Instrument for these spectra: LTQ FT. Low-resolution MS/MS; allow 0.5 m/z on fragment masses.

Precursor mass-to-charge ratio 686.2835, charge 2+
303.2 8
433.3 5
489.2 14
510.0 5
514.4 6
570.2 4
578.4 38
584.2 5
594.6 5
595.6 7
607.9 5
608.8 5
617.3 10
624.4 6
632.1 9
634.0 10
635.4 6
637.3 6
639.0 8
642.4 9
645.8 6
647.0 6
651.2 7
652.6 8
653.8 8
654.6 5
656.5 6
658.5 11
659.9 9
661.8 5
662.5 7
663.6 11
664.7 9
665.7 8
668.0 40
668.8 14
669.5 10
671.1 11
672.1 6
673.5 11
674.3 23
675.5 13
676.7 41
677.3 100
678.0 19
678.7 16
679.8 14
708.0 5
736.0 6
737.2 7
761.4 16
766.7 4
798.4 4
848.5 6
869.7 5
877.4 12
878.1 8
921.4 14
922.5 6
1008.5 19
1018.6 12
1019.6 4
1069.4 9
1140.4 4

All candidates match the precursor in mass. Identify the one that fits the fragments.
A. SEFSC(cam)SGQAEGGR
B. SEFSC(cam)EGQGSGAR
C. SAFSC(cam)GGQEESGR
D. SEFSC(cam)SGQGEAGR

Answer D: SEFSC(cam)SGQGEAGR.

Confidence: 0.99
Assignments: 303.2 is y3, 489.2 is y5, 578.4 is y11++, 617.3 is y6, 674.3 is y7, 677.3 is precursor-H2O++, 737.2 is b7-H2O, 761.4 is y8, 921.4 is y9, 922.5 is y9 iso1, 1008.5 is y10, 1069.4 is b10, 1140.4 is b11